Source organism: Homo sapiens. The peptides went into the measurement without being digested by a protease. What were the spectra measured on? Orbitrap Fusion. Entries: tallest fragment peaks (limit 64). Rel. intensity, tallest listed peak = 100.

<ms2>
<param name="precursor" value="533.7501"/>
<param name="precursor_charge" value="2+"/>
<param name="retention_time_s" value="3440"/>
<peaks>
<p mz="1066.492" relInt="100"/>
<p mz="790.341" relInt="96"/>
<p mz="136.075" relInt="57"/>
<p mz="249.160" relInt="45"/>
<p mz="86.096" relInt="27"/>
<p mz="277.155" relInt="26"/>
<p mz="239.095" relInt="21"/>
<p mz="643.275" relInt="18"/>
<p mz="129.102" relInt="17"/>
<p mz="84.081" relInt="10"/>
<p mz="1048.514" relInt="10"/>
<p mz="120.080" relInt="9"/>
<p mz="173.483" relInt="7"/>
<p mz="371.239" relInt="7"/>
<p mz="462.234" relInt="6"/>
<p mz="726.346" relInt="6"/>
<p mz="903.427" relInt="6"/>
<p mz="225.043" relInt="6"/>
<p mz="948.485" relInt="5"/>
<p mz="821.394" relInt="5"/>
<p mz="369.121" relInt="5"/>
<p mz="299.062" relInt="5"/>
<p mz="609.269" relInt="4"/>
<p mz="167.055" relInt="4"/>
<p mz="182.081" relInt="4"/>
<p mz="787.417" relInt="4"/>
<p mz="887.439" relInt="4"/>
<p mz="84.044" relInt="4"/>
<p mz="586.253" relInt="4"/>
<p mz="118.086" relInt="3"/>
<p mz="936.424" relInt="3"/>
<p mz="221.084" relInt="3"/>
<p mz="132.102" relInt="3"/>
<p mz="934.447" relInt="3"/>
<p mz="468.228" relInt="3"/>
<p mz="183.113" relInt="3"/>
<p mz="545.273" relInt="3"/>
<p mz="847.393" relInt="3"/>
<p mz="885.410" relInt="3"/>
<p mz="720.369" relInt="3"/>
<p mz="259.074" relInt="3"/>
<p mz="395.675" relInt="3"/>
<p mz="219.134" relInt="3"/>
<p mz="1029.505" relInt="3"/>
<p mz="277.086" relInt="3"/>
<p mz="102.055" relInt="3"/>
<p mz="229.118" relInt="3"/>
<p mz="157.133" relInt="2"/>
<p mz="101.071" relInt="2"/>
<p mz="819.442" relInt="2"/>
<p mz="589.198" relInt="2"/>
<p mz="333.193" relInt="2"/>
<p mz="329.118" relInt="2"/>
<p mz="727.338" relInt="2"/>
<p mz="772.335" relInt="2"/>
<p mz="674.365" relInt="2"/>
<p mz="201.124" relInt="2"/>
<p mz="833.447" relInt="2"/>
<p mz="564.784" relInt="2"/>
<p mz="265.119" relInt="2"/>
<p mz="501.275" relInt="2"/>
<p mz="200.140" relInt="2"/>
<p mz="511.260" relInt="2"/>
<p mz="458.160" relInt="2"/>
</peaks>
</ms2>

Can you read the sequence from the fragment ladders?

The uncharged mass of the precursor at m/z 533.7501 (2+) is 1065.486 Da.

Take water plus a proton (19.018) as the start and read the y series from the C-terminus:
y1 182.081: +163.063 = Y
y2 329.118: +147.037 = M(+15.99)
y3 458.160: +129.042 = E
y4 586.253: +128.093 = K
y5 643.275: +57.022 = G
y6 790.341: +147.066 = F
y7 903.427: +113.086 = L/I
Interval from the last y ion to the full peptide (MH+): 163.07 = Y

b series, read from the N-terminus, beginning at a proton (1.007):
b2 277.155: +276.148 = a gap (could be L/I + Y, in either order)
b ion 885.410: +608.255 = a gap, not read here
Difference between MH+ less water and the last b ion: 163.07 = Y

Result: YLFGKEM(+15.99)Y, 1065.484 Da (calculated). Caveat: nothing in these steps tells L from I.

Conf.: 0.99
Labelled peaks: 182.081 is y1, 329.118 is y2, 458.160 is y3, 586.253 is y4, 643.275 is y5, 790.341 is y6, 395.675 is y6++, 903.427 is y7, 277.155 is b2, 885.410 is b7, 265.119 is y2-CH4SO, 726.346 is y6-CH4SO, 772.335 is y6-H2O, 720.369 is b6-H2O, 249.160 is a2, 1066.492 is precursor, 259.074 is int(EM(+15.99)-H2O), 277.086 is int(EM(+15.99)), 333.193 is int(FGK), 462.234 is int(FGKE), 84.044 is immonium E-H2O, 84.081 is immonium K-NH3, 86.096 is immonium L/I, 102.055 is immonium E, 120.080 is immonium F, 136.075 is immonium Y